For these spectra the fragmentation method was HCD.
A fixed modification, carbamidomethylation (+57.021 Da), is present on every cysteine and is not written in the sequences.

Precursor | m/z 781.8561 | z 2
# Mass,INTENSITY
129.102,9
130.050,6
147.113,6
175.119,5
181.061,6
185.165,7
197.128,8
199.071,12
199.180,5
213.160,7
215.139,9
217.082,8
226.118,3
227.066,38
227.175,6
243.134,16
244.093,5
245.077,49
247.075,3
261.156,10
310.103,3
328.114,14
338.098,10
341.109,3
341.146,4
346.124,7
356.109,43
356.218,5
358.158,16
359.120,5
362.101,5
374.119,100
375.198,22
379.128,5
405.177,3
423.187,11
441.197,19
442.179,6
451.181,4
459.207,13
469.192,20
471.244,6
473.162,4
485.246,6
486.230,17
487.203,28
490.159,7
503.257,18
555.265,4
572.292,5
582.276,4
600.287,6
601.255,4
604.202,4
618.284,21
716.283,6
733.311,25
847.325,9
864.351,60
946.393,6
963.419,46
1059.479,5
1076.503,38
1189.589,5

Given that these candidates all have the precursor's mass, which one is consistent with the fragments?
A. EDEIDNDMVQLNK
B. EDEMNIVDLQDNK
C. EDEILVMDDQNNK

C, namely EDEILVMDDQNNK.

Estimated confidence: 0.99
Identified fragments: {"129.102": "y1-H2O", "147.113": "y1", "185.165": "internal LV-CO", "199.180": "internal IL-CO", "213.160": "internal LV", "215.139": "internal EI-CO", "217.082": "a2", "227.066": "b2-H2O", "227.175": "internal IL", "243.134": "internal EI", "244.093": "internal DQ", "245.077": "b2", "247.075": "internal MD", "261.156": "y2", "346.124": "a3", "356.109": "b3-H2O", "356.218": "internal EIL", "358.158": "y6-H2O^2", "359.120": "internal DDQ", "362.101": "internal MDD", "374.119": "b3", "375.198": "y3", "459.207": "a4", "469.192": "b4-H2O", "471.244": "internal DEIL", "473.162": "internal DDQN", "485.246": "y4-H2O", "486.230": "y4-NH3", "487.203": "b4", "490.159": "internal MDDQ", "503.257": "y4", "572.292": "a5", "582.276": "b5-H2O", "600.287": "b5", "601.255": "y5-NH3", "618.284": "y5", "716.283": "y6-NH3", "733.311": "y6", "847.325": "y7-NH3", "864.351": "y7", "946.393": "y8-NH3", "963.419": "y8", "1059.479": "y9-NH3", "1076.503": "y9", "1189.589": "y10"}